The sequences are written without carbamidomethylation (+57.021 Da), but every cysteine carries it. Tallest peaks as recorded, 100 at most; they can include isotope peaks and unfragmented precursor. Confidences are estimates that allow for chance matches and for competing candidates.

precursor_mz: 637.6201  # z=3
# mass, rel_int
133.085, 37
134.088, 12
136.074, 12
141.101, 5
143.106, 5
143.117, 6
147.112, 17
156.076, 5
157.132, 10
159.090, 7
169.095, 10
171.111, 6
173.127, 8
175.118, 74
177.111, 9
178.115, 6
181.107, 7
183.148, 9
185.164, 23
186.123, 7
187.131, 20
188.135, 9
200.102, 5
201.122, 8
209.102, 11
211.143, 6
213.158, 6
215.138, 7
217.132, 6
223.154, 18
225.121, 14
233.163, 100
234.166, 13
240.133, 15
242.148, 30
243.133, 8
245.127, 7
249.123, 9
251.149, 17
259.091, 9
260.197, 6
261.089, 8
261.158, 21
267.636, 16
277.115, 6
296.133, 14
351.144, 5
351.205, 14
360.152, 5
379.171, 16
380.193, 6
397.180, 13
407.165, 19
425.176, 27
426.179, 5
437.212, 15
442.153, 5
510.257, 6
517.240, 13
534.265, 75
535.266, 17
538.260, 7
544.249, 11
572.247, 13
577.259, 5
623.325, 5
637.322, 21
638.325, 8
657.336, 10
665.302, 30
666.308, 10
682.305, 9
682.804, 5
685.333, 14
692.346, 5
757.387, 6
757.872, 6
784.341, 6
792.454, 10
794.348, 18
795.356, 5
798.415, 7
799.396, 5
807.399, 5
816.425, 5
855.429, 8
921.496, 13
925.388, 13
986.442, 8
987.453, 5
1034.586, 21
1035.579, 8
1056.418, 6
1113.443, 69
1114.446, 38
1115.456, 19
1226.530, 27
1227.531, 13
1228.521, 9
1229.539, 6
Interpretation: LFESAHIGMMEMPFDR
Match probability: 99%
Alternative assignments: n/a
Elemental formula: C84H127N21O24S3; Theoretical neutral mass: 1909.8525 Da; Explained intensity: 57%; Backbone bonds with an ion: 11 of 15; Source protein: Branched-chain-amino-acid aminotransferase (ilvE, A0A0K2GA12); Location: 60-75; Protein's organism: Nitrospira moscoviensis; Stretches of unproven order: L1-F2, E3-A5, F14-D15
Peak identities:
m/z 143.117: int. IG-CO
m/z 171.111: int. IG
m/z 175.118: y_1
m/z 181.107: int. AH-CO
m/z 209.102: int. AH
m/z 217.132: int. PF-CO
m/z 223.154: int. HI-CO
m/z 233.163: a_2
m/z 234.166: a_2 isotope
m/z 245.127: int. PF
m/z 249.123: int. FE-CO
m/z 251.149: int. HI
m/z 261.089: int. ME
m/z 261.158: b_2
m/z 267.636: y_4^2
m/z 277.115: int. FE
m/z 296.133: int. SAH
m/z 360.152: int. PFD
m/z 425.176: int. ESAH
m/z 426.179: int. ESAH isotope
m/z 437.212: y_3
m/z 517.240: y_4-NH3
m/z 534.265: y_4
m/z 535.266: y_4 isotope
m/z 657.336: a_6
m/z 665.302: y_5
m/z 666.308: y_5 isotope
m/z 682.305: y_11^2
m/z 682.804: y_11^2 isotope
m/z 685.333: b_6
m/z 794.348: y_6
m/z 795.356: y_6 isotope
m/z 798.415: b_7
m/z 855.429: b_8
m/z 925.388: y_7
m/z 1056.418: y_8
m/z 1113.443: y_9
m/z 1114.446: y_9 isotope
m/z 1115.456: y_9 2nd isotope
m/z 1226.530: y_10
m/z 1227.531: y_10 isotope

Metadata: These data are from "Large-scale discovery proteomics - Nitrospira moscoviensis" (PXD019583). Sampled organism(s): Nitrospira moscoviensis. The peptides come from proteins digested with trypsin. Recorded on Q Exactive.